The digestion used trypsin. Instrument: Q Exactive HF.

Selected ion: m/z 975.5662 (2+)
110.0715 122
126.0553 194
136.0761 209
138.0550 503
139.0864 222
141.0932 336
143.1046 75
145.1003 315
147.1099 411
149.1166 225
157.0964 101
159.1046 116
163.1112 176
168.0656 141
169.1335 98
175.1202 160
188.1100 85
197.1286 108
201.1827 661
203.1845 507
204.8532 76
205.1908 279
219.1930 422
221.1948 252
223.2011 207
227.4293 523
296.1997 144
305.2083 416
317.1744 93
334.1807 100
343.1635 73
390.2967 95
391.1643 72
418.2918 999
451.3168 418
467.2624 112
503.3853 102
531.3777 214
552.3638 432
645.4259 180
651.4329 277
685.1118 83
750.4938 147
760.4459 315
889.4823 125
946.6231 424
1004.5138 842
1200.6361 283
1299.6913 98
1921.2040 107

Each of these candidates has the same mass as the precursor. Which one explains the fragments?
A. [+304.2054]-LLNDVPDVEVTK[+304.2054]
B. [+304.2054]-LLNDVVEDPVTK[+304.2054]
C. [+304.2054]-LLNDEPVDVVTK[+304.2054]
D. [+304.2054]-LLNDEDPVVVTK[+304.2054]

Select D ([+304.2054]-LLNDEDPVVVTK[+304.2054]).

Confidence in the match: very high
Ion assignments:
m/z 418.2918: b1
m/z 1004.5138: b6
m/z 552.3638: y2
m/z 946.6231: y6
m/z 451.3168: y1
m/z 305.2083: tag ion
m/z 760.4459: b4
m/z 1200.6361: b8
m/z 651.4329: y3
m/z 531.3777: b2
m/z 645.4259: b3
m/z 750.4938: y4
m/z 889.4823: b5
m/z 503.3853: a2
m/z 1299.6913: b9
m/z 390.2967: a1